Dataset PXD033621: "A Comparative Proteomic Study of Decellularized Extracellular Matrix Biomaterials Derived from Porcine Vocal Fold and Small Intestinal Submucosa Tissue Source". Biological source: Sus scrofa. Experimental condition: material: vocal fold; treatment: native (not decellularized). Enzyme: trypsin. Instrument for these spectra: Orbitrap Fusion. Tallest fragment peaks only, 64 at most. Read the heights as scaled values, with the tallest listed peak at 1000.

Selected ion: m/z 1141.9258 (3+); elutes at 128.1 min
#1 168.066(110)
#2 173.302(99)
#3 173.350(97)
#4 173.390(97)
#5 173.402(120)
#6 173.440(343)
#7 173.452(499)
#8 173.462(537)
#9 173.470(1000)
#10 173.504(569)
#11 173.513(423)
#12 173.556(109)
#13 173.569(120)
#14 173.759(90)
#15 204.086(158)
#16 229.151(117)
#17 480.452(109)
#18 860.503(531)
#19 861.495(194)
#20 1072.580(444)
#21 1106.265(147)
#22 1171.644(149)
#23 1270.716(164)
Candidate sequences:
1. ALQDPNVAAFM[+15.9949]VEPIQGEAGVVVPDPGYLVGVR: uncertain
Fragment matches: {"y8": 860.503, "y10": 1072.580, "y11": 1171.644, "y12": 1270.716}